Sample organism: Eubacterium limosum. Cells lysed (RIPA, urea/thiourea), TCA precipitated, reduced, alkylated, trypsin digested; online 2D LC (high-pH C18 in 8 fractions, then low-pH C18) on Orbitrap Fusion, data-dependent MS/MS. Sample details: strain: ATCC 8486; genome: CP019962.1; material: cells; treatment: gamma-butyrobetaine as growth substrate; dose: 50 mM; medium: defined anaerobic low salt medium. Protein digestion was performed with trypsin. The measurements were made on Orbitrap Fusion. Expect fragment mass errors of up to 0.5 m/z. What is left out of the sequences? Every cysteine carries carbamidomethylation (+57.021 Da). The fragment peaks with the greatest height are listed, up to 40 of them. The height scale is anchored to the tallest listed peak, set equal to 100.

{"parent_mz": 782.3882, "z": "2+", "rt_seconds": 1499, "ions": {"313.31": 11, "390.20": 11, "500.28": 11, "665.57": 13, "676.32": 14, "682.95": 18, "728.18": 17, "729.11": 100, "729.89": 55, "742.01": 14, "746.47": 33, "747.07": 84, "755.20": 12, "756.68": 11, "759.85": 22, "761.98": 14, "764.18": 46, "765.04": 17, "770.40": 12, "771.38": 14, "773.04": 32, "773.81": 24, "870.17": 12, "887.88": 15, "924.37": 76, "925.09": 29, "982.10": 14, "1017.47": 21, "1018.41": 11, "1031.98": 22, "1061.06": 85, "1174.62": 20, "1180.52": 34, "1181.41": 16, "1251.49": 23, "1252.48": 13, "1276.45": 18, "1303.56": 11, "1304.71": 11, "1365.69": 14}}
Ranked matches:
* AQLAYEQQEIENK (confidence 0.99)
PTMs: none; Cleavages seen: 8 of 12; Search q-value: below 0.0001; Species: Eubacterium limosum; Order not fixed by the main ion series: Q7-I10, N12-K13
Peaks accounted for:
- y3, 390.20
- y8, 1017.47
- y9, 1180.52
- y10, 1251.49
- y11^2, 682.95
- y12^2, 747.07
- b3, 313.31
- b6, 676.32
- b10, 1174.62
- b11, 1303.56
- prec-H2O^2, 773.04
- y8 isotope, 1018.41
- y9 isotope, 1181.41
- y10 isotope, 1252.48
- b11 isotope, 1304.71